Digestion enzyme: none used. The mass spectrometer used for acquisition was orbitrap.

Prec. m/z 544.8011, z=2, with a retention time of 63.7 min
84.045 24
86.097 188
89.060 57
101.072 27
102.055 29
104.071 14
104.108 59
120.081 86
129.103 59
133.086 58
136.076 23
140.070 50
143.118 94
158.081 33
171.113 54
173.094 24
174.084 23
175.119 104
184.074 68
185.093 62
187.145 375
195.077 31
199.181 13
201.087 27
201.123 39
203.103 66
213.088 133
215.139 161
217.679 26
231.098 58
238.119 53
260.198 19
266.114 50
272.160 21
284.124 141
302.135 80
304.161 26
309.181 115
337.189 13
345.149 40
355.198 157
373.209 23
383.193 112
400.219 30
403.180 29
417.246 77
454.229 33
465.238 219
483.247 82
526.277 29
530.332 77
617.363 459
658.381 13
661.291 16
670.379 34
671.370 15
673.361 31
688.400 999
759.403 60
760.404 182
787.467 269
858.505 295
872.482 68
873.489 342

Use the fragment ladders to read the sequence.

Converting the precursor at m/z 544.8011 (2+) to neutral mass gives 1087.588 Da.

With water plus a proton (19.018) as the starting point, the y ladder from the C-terminus reads:
y1 175.119: +156.101 = R
y2 304.161: +129.042 = E
y3 417.246: +113.085 = L/I
y4 530.332: +113.086 = L/I
y5 617.363: +87.031 = S
y6 688.400: +71.037 = A
y7 787.467: +99.067 = V
y8 858.505: +71.038 = A
From the final y ion to the full peptide (MH+): 230.09 = a gap that could be E + T, or M + V

b series, read from the N-terminus, beginning at a proton (1.007):
b2 231.098: +230.091 = a gap that could be E + T, or M + V
b3 302.135: +71.037 = A

So far the sequence reads <230.091>AVASLLER, with masses in place of the unread parts. Mass does not tell L from I, so L stands for either.

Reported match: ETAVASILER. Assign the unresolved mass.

230.091 Da is ET, whose residues add up to 230.090.
Calculated mass 1087.587 Da; observed 1087.588 Da.

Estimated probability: 99%
Peak assignments: imm. E-H2O at 84.045; imm. L/I at 86.097; a1 at 102.055; int(AV-CO) at 143.118; int(AV) at 171.113; int(TA) at 173.094; y1 at 175.119; int(SI) at 201.123; a2 at 203.103; b2-H2O at 213.088; b2 at 231.098; int(TAV) at 272.160; b3-H2O at 284.124; b3 at 302.135; y2 at 304.161; y5++ at 309.181; b4-H2O at 383.193; y3-NH3 at 400.219; y3 at 417.246; b5-H2O at 454.229; y4 at 530.332; y5 at 617.363; y6-NH3 at 671.370; y6 at 688.400; y7 at 787.467; y8 at 858.505